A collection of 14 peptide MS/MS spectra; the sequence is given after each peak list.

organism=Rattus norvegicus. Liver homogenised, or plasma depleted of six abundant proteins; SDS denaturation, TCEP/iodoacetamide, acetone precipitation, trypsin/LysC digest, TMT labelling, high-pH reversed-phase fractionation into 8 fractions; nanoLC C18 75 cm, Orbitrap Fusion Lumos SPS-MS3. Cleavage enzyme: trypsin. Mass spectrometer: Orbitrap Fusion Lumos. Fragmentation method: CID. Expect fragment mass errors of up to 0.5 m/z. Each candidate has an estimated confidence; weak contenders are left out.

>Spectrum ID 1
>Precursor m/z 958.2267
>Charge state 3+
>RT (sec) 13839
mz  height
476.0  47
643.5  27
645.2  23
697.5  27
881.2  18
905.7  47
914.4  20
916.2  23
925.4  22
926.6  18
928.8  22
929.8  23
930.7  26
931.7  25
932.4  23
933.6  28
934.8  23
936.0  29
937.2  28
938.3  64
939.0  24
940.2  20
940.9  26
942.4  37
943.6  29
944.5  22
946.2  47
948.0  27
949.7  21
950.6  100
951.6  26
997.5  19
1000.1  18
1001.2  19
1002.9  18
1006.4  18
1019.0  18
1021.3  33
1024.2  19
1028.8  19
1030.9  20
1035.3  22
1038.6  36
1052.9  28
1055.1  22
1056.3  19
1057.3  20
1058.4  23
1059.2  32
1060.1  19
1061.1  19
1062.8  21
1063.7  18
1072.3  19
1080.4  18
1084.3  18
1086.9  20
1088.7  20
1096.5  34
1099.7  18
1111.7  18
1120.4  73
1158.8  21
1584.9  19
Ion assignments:
476.0 → y7^2
643.5 → y4
645.2 → y11^2
697.5 → b4
905.7 → b17^2
933.6 → y7-17
950.6 → y7
951.6 → y7 iso1
1059.2 → b20^2
1088.7 → y21^2
1584.9 → b14
Peptide: [+229.1629]-QILLGPNTGLSGGM[+15.9949]PGALPPLPGK[+229.1629]I [90%]
Monoisotopic mass: 2871.6662 Da; Intensity explained: 23%; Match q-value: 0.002; Species: Rattus norvegicus

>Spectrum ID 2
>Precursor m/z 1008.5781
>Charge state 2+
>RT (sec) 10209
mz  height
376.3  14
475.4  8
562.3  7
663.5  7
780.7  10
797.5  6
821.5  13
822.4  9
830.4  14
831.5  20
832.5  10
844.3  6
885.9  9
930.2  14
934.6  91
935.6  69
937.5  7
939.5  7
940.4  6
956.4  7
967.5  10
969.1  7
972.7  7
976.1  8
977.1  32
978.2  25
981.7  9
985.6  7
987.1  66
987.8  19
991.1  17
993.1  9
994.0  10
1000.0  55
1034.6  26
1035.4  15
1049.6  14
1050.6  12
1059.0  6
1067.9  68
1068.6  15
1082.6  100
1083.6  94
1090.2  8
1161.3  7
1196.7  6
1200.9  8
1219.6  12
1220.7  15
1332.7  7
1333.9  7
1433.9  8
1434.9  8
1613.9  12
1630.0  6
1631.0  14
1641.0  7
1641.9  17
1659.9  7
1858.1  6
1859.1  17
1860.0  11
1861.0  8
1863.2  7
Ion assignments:
376.3 → y1
475.4 → y2
562.3 → y3
663.5 → y4
797.5 → b7
821.5 → y6
934.6 → y7
935.6 → y7 iso1
939.5 → a9
967.5 → b9
1000.0 → precursor-18^2
1049.6 → y8
1082.6 → b10
1219.6 → y10
1332.7 → y11
1333.9 → y11 iso1
1433.9 → y12
1434.9 → y12 iso1
1630.0 → y14
1641.0 → b16
Peptide: [+42.0106]-TSRPVTLGIDLGTTSVK[+229.1629] [99%]
Monoisotopic mass: 2015.1466 Da; Intensity explained: 39%; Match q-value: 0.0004

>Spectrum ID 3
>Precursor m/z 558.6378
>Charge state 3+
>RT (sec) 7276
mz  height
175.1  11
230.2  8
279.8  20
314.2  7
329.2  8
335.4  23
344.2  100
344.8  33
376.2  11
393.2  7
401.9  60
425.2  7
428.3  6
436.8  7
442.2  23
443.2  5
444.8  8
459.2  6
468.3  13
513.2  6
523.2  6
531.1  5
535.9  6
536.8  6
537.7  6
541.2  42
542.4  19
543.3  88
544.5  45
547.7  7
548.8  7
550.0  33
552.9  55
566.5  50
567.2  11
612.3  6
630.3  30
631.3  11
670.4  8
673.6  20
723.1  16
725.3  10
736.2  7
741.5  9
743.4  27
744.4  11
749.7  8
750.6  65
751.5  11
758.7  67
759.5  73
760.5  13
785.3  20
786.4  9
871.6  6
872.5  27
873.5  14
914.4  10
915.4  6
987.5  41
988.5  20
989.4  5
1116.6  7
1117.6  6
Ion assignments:
175.1 → y1
230.2 → y3^2
279.8 → y4^2
314.2 → y2-17
329.2 → b1
344.2 → y5^2
401.9 → y6^2
428.3 → b2
436.8 → b6^2
442.2 → y3-17
443.2 → y3-17 iso1
459.2 → y3
523.2 → y8^2
543.3 → b3
550.0 → b8-18^2
552.9 → precursor-18^3
566.5 → y9^2
612.3 → b4-18
630.3 → b4
631.3 → b4 iso1
670.4 → y5-17
673.6 → y11^2
725.3 → b5-18
741.5 → b11-18^2
743.4 → b5
744.4 → b5 iso1
750.6 → b11^2
785.3 → y6-17
786.4 → y6-17 iso1
872.5 → b6
873.5 → b6 iso1
914.4 → y7-17
915.4 → y7-17 iso1
987.5 → b7
988.5 → b7 iso1
1116.6 → b8
1117.6 → b8 iso1
Peptide: [+229.1629]-VVDSIEDEVQRR [99%]
Monoisotopic mass: 1672.8947 Da; Intensity explained: 65%; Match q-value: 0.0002

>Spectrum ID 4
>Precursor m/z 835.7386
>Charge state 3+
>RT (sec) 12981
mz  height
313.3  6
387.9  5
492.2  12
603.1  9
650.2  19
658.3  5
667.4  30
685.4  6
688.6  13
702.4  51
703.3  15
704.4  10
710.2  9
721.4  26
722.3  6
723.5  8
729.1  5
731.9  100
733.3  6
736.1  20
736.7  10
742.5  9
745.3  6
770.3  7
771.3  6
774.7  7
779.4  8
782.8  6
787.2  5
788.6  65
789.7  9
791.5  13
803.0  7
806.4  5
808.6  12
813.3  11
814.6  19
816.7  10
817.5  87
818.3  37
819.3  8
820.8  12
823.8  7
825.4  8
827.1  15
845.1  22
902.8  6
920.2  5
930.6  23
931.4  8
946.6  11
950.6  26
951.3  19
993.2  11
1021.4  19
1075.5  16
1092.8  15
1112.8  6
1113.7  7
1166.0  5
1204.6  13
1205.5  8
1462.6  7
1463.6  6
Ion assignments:
492.2 → y4
603.1 → b8^2
658.3 → b9-18^2
667.4 → b9^2
685.4 → y6-17
688.6 → b4
702.4 → y6
703.3 → y6 iso1
731.9 → b10^2
779.4 → b11-18^2
788.6 → b11^2
817.5 → y7 or b5
845.1 → y14^2 or b12^2
930.6 → y8
931.4 → y8 iso1
946.6 → b6
1075.5 → b7
1092.8 → b17^2
1204.6 → b8
1205.5 → b8 iso1
1462.6 → b10
1463.6 → b10 iso1
Peptide: [+229.1629]-SLEEEEEEEEILDPLGIM[+15.9949]R [99%]
Monoisotopic mass: 2504.2043 Da; Intensity explained: 54%; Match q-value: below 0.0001

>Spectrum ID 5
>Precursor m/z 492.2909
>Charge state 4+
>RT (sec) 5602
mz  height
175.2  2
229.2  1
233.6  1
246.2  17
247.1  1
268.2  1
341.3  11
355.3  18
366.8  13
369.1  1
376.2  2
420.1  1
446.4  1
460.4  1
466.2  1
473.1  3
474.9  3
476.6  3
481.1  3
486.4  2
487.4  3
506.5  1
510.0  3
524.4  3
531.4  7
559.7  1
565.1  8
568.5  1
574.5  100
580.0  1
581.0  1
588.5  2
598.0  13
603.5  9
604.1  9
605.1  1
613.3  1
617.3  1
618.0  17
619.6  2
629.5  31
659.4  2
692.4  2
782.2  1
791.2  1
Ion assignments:
246.2 → y2
355.3 → b4^2
366.8 → y4^2
474.9 → y6^2
510.0 → b7^2
524.4 → y7^2
531.4 → b10^3
574.5 → b11^3
598.0 → b12^3
618.0 → b9^2
629.5 → y9^2
Peptide: [+229.1629]-RPPEPLVTDK[+229.1629]EAR [99%]
Monoisotopic mass: 1965.1413 Da; Intensity explained: 72%; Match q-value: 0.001; Species: Rattus norvegicus

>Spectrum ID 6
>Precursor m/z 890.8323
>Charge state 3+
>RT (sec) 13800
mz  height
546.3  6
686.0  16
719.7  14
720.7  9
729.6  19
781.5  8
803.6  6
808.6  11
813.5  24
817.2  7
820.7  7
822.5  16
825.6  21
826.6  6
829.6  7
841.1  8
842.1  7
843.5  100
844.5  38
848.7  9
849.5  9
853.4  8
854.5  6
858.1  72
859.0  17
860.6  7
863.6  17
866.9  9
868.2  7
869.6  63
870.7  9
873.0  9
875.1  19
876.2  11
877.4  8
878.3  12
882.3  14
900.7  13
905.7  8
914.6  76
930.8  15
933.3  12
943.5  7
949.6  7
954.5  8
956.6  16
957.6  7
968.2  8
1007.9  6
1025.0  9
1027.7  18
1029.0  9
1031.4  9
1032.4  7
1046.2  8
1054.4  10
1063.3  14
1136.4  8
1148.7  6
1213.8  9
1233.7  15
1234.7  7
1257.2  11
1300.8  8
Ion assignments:
546.3 → y3
686.0 → b10^2
719.7 → y11^2
729.6 → b11^2
813.5 → b12-18^2
822.5 → b12^2
825.6 → y13^2
843.5 → y6
844.5 → y6 iso1
858.1 → b13^2
914.6 → b14^2
956.6 → y7
957.6 → y7 iso1
1027.7 → y8
1063.3 → b17^2
1213.8 → y9
1233.7 → b9
1234.7 → b9 iso1
1300.8 → y10
Peptide: [+229.1629]-M[+15.9949]LISSEDVLHSWAIPSLGLK[+229.1629] [90%]
Monoisotopic mass: 2669.4868 Da; Intensity explained: 51%; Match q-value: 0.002; Species: Rattus norvegicus

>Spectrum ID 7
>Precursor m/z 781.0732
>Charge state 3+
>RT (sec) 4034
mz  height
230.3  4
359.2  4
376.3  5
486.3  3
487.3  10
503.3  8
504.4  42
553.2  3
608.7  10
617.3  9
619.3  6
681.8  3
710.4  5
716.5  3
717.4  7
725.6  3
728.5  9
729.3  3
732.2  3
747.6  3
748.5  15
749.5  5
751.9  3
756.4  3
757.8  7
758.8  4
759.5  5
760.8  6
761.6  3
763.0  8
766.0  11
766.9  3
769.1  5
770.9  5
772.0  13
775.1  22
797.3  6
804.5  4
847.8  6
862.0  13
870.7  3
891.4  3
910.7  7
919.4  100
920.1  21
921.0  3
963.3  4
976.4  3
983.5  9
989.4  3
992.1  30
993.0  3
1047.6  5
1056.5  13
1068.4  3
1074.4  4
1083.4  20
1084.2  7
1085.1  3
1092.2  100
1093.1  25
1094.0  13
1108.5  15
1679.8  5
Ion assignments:
359.2 → b1
376.3 → y1
487.3 → y2-17
503.3 → b3
504.4 → y2
617.3 → y6^2
710.4 → y8^2
716.5 → b6-18
748.5 → y4
749.5 → y4 iso1
751.9 → y9-18^2
760.8 → y9^2
775.1 → precursor-18^3
804.5 → y10^2
862.0 → b13^2
891.4 → y12^2
919.4 → b14^2
992.1 → y15^2
1108.5 → b10
Peptide: [+229.1629]-EGSGSSSTGEQK[+229.1629]EDQK[+229.1629] [99%]
Monoisotopic mass: 2340.2013 Da; Intensity explained: 43%; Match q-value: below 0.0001; Species: Rattus norvegicus

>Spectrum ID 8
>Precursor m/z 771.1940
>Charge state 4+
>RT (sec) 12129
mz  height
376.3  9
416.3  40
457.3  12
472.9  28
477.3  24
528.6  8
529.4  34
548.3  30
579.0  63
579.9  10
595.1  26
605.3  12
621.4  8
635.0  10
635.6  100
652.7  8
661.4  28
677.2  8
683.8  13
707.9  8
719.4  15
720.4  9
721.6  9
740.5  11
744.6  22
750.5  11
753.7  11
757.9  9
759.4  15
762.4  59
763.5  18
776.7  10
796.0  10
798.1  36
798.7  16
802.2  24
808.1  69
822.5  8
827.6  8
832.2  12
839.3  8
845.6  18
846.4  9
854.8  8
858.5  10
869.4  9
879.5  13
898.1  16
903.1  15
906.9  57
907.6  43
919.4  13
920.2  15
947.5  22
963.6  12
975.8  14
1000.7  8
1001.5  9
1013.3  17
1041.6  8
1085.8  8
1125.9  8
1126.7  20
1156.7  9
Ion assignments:
376.3 → y1
416.3 → b3^2
472.9 → b4^2
477.3 → y2
529.4 → b5^2
548.3 → y3
579.0 → b6^2
635.6 → b7^2
652.7 → y10^2
661.4 → y4
740.5 → b9^2
744.6 → y12^2
759.4 → y5-17
798.1 → b10^2
808.1 → b18^3
845.6 → b11-18^2 or b19^3
854.8 → b11^2
858.5 → y14^2
906.9 → y15^2
947.5 → b13^2
963.6 → y16^2
1000.7 → y7
1013.3 → y17^2
1041.6 → b15^2
1156.7 → b6
Peptide: [+229.1629]-EK[+229.1629]DILVLPLDLADTSSHDIATK[+229.1629] [99%]
Monoisotopic mass: 3080.7578 Da; Intensity explained: 56%; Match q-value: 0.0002

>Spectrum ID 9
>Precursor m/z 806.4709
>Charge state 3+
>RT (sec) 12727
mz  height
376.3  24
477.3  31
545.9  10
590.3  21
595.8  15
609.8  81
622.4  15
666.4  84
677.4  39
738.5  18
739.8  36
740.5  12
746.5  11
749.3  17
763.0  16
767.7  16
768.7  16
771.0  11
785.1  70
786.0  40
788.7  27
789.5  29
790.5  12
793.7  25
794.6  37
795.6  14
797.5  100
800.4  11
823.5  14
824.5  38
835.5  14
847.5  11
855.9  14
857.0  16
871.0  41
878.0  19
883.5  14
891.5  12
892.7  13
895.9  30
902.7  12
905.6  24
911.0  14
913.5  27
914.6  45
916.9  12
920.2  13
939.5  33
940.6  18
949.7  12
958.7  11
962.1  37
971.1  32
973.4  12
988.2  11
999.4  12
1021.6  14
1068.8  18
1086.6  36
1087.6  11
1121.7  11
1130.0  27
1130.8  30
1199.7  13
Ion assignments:
376.3 → y1
477.3 → y2
545.9 → b5^2
590.3 → y3
609.8 → b6^2
666.4 → b7^2
677.4 → y4
739.8 → b8^2
797.5 → b9^2
824.5 → y5
871.0 → b10^2
905.6 → b11-18^2
914.6 → b11^2
939.5 → y6
940.6 → y6 iso1
962.1 → b12-18^2
971.1 → b12^2
1021.6 → b13^2
1086.6 → y7
1087.6 → y7 iso1
1199.7 → y8
Peptide: [+229.1629]-IK[+229.1629]ENFQIFDFSLTK[+229.1629] [99%]
Monoisotopic mass: 2416.3975 Da; Intensity explained: 49%; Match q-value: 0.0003; Species: Rattus norvegicus

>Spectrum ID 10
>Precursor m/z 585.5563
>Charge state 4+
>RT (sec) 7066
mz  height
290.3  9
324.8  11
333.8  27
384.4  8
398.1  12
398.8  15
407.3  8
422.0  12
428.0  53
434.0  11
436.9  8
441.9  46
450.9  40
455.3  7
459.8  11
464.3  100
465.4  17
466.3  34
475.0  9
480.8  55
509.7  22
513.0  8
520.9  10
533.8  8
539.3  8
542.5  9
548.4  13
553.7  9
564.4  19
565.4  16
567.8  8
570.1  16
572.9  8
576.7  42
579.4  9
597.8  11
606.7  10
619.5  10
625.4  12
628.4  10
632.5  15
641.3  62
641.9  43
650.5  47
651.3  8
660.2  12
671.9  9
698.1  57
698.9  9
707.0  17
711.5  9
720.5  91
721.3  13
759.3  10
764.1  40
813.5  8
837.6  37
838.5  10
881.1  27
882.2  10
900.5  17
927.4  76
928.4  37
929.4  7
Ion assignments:
290.3 → b3^2
333.8 → b4^2
407.3 → b5^2
450.9 → b6^2
464.3 → y8^2
466.3 → b2
480.8 → y13^3
520.9 → y9^2
564.4 → y10^2
579.4 → b3
606.7 → b9^2
628.4 → y11^2
650.5 → b10^2
671.9 → y12^2
707.0 → b11^2
720.5 → y13^2
759.3 → y6
764.1 → y14^2
813.5 → b5
837.6 → y15^2
881.1 → y16^2
900.5 → b6
927.4 → y8
928.4 → y8 iso1
Peptide: [+229.1629]-VHLSFSPSQSLPASQTHMR [99%]
Monoisotopic mass: 2338.2055 Da; Intensity explained: 53%; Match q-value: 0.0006

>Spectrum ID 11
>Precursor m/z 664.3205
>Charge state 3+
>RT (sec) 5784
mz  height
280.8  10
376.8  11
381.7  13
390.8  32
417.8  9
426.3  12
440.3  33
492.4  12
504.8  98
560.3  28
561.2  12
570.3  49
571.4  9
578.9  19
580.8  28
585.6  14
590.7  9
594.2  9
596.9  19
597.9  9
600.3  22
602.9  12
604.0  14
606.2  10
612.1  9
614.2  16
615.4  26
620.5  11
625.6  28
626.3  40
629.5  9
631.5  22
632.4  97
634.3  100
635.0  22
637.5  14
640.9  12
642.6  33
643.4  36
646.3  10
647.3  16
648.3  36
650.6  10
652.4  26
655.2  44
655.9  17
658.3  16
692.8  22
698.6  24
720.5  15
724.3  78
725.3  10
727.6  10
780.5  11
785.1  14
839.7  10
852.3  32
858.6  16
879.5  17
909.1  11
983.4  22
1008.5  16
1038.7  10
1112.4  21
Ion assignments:
390.8 → b6^2
440.3 → b7^2
492.4 → y8^2
504.8 → b8^2
570.3 → b9^2
594.2 → b4
606.2 → y10^2
634.3 → b10^2
655.9 → y11^2
720.5 → b12^2
724.3 → y6
725.3 → y6 iso1
780.5 → b6
785.1 → b13^2
852.3 → y7
858.6 → b14^2
879.5 → b7
909.1 → b15^2
983.4 → y8
1008.5 → b8
1112.4 → y9
Peptide: [+229.1629]-IHGGSVVEMQGDEM[+15.9949]TR [99%]
Monoisotopic mass: 1989.9451 Da; Intensity explained: 42%; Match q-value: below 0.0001; Species: Rattus norvegicus

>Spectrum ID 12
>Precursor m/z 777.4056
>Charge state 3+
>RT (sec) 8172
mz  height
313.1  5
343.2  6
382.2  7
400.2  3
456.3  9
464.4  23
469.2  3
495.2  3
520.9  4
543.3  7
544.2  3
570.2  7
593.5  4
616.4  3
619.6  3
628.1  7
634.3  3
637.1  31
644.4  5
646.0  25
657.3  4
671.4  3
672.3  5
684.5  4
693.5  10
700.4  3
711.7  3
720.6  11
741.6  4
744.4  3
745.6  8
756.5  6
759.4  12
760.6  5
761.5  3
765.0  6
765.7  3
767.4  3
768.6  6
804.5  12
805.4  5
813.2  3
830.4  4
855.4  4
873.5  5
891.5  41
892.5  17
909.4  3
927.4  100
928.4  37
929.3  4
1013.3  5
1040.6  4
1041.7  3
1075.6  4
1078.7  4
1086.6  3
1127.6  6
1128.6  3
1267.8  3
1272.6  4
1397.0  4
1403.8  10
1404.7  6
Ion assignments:
464.4 → y8^2
520.9 → y9^2
570.2 → b3
637.1 → b10-18^2
646.0 → b10^2
657.3 → b4
672.3 → y5
693.5 → b11-18^2
720.6 → y13^2
759.4 → y6
760.6 → y6 iso1
804.5 → b5
805.4 → b5 iso1
830.4 → y7
873.5 → b6-18
891.5 → b6
892.5 → b6 iso1
909.4 → y8-18
927.4 → y8
928.4 → y8 iso1
1040.6 → y9
1041.7 → y9 iso1
1075.6 → b8
1078.7 → b18^2
1127.6 → y10
1128.6 → y10 iso1
1272.6 → b10-18
1403.8 → b11
1404.7 → b11 iso1
Peptide: [+229.1629]-VQLSFSPSQSLPASQTHMR [99%]
Monoisotopic mass: 2329.2052 Da; Intensity explained: 73%; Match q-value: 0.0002; Species: Rattus norvegicus

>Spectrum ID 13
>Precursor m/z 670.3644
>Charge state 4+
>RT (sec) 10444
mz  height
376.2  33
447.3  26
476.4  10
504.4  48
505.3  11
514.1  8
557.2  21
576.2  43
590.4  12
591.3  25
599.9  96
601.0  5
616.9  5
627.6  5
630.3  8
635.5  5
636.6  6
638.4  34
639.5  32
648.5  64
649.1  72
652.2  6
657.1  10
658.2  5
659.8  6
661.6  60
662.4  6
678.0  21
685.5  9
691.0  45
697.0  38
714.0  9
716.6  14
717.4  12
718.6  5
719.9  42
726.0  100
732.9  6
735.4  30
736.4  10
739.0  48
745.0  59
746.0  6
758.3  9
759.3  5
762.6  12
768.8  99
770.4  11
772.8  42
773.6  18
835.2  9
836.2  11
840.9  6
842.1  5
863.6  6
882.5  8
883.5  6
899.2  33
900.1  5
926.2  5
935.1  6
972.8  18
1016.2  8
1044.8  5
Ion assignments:
376.2 → y1
447.3 → y2
476.4 → b10^3
504.4 → y3
505.3 → y3 iso1
557.2 → b12^3
576.2 → b13^3
591.3 → y4
599.9 → b14^3
616.9 → b8^2
630.3 → y5-18
648.5 → y5
678.0 → b16^3
685.5 → b9^2
714.0 → b10^2
726.0 → b18^3
735.4 → y6 or b3
745.0 → b19^3
768.8 → b20^3
770.4 → b11^2
835.2 → b12^2
863.6 → b13^2
882.5 → y7
899.2 → b14^2
972.8 → y18^2 or b15^2
1016.2 → b16^2
1044.8 → b17^2
Peptide: [+229.1629]-WRYPSLSLHGIEGAFSGSGAK[+229.1629] [99%]
Monoisotopic mass: 2677.4382 Da; Intensity explained: 56%; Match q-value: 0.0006

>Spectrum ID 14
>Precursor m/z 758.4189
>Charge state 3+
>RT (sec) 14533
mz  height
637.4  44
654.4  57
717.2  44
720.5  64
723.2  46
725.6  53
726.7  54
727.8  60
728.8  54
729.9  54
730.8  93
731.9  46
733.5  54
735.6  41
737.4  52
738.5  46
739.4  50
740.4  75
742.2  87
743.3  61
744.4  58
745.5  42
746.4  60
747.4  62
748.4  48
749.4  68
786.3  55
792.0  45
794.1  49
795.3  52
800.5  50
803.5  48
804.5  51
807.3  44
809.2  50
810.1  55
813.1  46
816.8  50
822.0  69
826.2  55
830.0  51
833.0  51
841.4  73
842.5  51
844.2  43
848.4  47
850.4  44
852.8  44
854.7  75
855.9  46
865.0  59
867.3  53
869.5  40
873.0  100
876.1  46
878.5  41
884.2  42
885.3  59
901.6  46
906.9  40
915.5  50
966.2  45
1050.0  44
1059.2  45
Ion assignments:
654.4 → y5
747.4 → b4
901.6 → y15^2
966.2 → y16^2
Peptide: [+229.1629]-LEQFVSILMESIPPRER [90%]
Monoisotopic mass: 2272.2452 Da; Intensity explained: 6%; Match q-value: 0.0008; Species: Rattus norvegicus